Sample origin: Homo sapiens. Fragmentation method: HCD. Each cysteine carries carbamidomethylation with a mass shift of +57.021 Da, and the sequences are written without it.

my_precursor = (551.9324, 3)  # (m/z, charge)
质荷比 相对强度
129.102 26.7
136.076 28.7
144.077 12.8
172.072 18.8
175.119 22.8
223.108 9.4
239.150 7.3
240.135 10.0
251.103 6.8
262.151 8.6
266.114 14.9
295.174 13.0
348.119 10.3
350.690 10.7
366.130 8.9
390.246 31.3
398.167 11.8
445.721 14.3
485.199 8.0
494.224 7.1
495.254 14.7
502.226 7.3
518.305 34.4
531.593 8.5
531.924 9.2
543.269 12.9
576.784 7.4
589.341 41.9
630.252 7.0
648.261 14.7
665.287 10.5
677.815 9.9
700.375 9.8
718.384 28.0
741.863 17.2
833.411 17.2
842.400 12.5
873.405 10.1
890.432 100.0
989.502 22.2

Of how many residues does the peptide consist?
Peptide length = 14 residues.

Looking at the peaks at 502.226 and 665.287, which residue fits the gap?
Between the peaks lies a gap of 163.061, matching tyrosine (Y), for which the residue mass is 163.063.

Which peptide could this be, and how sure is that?
(+43.01)-QKDSYVGDEAQSKR
Probability: 99%

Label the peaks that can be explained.
136.076 = imm Y, 144.077 = a1, 172.072 = b1, 175.119 = y1, 223.108 = internal SY-CO, 251.103 = internal SY, 295.174 = y5^2, 348.119 = internal DSY-H2O, 350.690 = y6-H2O^2, 366.130 = internal DSY, 390.246 = y3, 398.167 = b3-NH3, 445.721 = y8^2, 485.199 = b4-NH3, 494.224 = internal KDSY, 495.254 = y9^2, 502.226 = b4, 518.305 = y4, 576.784 = y10^2, 589.341 = y5, 648.261 = b5-NH3, 665.287 = b5, 677.815 = y12^2, 700.375 = y6-H2O, 718.384 = y6, 741.863 = y13^2, 833.411 = y7, 873.405 = y8-NH3, 890.432 = y8, 989.502 = y9